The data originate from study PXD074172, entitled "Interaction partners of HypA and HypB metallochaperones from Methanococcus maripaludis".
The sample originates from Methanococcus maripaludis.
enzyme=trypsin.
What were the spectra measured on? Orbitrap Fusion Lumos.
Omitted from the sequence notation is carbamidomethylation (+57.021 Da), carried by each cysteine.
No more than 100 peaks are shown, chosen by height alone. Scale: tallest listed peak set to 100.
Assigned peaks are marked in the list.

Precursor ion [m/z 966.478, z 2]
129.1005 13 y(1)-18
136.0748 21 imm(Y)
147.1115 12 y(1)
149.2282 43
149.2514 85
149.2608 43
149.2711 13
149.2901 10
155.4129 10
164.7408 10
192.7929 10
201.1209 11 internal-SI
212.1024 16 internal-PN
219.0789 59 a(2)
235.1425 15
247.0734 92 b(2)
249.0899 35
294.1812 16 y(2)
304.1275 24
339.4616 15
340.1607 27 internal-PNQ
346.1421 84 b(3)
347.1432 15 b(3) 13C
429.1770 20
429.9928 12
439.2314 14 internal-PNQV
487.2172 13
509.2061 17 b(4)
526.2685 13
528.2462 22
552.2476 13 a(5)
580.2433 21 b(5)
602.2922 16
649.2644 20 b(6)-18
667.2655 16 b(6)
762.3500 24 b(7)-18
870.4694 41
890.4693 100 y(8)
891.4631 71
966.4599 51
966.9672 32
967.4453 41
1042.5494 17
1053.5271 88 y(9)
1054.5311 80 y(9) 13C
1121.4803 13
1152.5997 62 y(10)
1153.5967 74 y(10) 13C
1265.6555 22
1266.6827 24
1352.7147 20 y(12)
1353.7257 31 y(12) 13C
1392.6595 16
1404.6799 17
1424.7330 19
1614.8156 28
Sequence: DMVYASIVYPNQVSAFK
ID confidence: 99%
Other contenders: none in contention
Elemental formula: C89H134N20O26S
Explained intensity: 54%
Cleavages seen: 10 of 16